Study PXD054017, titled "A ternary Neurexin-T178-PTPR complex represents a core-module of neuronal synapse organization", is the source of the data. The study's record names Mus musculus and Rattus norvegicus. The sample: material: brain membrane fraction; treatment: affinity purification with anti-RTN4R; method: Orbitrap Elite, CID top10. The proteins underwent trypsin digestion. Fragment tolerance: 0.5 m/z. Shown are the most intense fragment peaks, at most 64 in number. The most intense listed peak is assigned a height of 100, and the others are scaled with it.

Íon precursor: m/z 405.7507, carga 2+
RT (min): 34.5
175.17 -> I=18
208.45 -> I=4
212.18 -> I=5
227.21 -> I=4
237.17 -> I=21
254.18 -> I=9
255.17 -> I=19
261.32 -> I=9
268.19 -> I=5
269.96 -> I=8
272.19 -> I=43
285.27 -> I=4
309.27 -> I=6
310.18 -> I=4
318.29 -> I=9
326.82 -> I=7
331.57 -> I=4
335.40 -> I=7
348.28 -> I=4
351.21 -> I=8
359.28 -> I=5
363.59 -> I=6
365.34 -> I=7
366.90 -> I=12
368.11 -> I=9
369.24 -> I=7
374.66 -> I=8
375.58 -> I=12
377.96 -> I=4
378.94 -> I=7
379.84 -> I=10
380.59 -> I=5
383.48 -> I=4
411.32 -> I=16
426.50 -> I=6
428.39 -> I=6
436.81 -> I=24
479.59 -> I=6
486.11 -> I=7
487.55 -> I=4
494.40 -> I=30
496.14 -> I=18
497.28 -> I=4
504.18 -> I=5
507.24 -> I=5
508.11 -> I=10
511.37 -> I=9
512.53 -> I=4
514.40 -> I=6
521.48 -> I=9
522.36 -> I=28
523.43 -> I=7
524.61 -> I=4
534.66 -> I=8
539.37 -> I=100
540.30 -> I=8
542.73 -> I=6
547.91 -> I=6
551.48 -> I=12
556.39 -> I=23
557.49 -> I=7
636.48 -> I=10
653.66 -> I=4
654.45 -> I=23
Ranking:
- PRATLPR: very low, 35%
- PRTALPR: very low, 25%
- other: low, 40%
Assigned peaks (best match): 175.17 y1, 237.17 b2-NH3, 254.18 b2, 255.17 y2-NH3, 272.19 y2, 511.37 a5, 522.36 b5-NH3, 523.43 b5-NH3 iso1, 539.37 b5, 636.48 b6